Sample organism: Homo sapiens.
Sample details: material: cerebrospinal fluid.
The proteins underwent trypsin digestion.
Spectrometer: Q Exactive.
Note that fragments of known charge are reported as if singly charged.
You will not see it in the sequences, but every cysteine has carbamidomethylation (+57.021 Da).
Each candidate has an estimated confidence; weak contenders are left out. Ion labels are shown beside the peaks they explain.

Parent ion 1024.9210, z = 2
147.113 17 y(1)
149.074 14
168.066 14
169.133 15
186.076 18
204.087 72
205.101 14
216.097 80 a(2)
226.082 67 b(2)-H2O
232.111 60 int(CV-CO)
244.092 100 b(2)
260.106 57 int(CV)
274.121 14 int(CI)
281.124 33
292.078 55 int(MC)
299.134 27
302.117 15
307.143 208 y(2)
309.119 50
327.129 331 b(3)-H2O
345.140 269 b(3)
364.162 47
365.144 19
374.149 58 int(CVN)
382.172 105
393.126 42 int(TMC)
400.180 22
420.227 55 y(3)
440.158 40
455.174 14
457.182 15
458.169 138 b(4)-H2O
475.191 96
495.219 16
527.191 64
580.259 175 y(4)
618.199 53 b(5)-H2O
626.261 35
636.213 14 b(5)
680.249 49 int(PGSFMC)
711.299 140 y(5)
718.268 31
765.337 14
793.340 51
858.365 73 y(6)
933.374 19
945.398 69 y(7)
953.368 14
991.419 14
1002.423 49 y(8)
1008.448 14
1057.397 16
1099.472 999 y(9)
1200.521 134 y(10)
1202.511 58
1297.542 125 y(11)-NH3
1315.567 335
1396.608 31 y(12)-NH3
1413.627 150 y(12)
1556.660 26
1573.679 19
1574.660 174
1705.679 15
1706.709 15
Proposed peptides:
#1 ENTMCVNTPGSFMCICK 99%
Modified residues: only the fixed ones
Elemental formula: C82H133N23O28S5
Mass error: -1.0 ppm
Share of listed intensity explained: 70%
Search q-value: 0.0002
Protein match: Protein kinase C-binding protein NELL2 (NELL2, Q99435)
Observed mass: 2047.827 Da